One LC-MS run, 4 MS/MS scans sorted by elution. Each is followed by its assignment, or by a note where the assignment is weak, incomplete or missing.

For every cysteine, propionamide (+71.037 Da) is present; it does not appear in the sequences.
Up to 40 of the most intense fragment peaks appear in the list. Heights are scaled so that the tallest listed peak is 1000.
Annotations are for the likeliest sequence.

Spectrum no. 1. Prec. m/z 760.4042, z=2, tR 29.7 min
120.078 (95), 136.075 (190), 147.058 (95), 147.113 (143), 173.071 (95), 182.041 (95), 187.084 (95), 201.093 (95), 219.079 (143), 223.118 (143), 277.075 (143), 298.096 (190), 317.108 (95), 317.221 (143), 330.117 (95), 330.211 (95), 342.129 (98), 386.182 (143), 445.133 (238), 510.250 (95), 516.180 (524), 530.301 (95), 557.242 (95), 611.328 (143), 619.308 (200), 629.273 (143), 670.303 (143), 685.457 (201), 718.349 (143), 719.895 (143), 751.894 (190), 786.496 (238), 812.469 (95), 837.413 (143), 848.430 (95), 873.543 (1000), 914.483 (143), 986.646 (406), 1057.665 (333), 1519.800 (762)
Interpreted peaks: 147.113 is y1 +K, 317.221 is y3 +AV, 685.457 is y7, 873.543 is y9 +ST, 1057.665 is y11 +AL, 445.133 is b4-H2O, 516.180 is b5-H2O, 670.303 is b7-CH4SO, 751.894 is prec-NH3(2+), 1519.800 is prec
Sequence: EGEM(ox)ALSTALALAVK
Est. probability: 85%
Calculated monoisotopic mass: 1518.7963 Da
Intensity explained: 47%
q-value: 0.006
Protein match: Proteasome subunit alpha type (psma4, A0A8C4IPD2)

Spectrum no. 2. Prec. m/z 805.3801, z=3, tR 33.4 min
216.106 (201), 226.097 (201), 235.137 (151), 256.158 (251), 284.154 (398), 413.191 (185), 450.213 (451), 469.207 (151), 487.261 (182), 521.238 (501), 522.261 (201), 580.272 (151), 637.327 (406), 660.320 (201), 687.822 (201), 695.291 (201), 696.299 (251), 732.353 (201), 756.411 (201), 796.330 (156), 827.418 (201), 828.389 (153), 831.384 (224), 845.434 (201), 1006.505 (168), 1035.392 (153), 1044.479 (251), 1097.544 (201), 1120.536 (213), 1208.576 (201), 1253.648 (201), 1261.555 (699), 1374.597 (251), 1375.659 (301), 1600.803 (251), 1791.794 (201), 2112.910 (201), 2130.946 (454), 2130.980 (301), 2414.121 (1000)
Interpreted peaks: nothing assigned
Sequence: unidentified

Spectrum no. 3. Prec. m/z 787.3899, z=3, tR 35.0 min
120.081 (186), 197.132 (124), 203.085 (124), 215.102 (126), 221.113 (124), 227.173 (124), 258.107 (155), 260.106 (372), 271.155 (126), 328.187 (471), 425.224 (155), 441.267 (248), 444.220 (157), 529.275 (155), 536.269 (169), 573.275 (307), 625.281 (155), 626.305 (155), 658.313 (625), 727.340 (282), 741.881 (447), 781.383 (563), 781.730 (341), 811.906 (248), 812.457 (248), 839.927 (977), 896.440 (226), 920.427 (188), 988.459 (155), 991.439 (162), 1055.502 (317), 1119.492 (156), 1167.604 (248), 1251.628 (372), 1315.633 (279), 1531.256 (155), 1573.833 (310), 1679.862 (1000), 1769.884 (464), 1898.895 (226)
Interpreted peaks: nothing assigned
Sequence: no reliable match

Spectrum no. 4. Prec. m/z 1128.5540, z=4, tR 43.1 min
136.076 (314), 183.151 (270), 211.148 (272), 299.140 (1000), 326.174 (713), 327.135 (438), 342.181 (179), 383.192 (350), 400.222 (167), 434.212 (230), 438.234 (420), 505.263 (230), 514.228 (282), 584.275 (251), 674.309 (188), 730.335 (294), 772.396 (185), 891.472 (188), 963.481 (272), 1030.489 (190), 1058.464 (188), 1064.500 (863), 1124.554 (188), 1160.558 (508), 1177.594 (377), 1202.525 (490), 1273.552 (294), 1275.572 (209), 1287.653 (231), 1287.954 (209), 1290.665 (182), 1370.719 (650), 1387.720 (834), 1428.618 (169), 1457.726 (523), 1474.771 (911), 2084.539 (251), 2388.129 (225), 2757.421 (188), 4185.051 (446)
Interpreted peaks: nothing assigned
Sequence: unknown

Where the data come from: Taxon: Dicentrarchus labrax. The study tests how high pressure processing (600 MPa, 25 °C, 5 min) affects the quality and shelf life of European sea bass fillets stored at 2 °C, compared with unprocessed control fillets. Label-free SWATH-MS proteomics was run on pooled myofibrillar and sarcoplasmic protein extracts from control and processed fillets after short-term and long-term storage. Conditions of this sample: run type: pooled QC. The enzyme used for digestion was trypsin. Data acquired on TripleTOF 5600.